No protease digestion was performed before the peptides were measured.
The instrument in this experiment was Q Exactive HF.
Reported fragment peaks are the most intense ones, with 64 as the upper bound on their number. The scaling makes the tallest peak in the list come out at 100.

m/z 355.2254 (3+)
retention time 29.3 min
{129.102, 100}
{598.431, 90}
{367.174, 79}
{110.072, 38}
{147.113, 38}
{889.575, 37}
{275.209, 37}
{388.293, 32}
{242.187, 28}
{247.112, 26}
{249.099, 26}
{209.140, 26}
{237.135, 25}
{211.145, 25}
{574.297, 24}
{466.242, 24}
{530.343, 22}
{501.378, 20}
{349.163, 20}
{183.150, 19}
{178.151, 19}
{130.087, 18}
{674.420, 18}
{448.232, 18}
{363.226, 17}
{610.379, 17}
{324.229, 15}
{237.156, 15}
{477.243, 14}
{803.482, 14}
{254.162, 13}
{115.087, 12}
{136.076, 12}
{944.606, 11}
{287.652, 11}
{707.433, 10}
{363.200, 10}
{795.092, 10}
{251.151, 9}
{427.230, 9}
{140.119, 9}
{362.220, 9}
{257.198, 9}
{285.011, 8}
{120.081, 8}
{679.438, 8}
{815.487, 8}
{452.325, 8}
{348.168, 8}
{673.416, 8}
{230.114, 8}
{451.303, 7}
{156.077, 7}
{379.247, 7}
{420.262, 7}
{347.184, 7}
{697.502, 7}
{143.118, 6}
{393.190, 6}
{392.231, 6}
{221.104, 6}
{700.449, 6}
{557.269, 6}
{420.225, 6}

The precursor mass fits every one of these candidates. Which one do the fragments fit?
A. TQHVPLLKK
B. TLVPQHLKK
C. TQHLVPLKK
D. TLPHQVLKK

Option A: TQHVPLLKK. How many b and y ions does each candidate match? 9 for A, 3 for B, 6 for C and 3 for D.

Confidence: very high
Identified fragments: 129.10 = y1-H2O; 598.43 = y5; 367.17 = b3; 110.07 = immonium H; 147.11 = y1; 275.21 = y2; 388.29 = y3; 466.24 = b4; 501.38 = y4; 349.16 = b3-H2O; 130.09 = y1-NH3; 448.23 = b4-H2O; 324.23 = internal PLL; 257.20 = y2-H2O; 452.33 = internal PLLK; 230.11 = b2; 697.50 = y6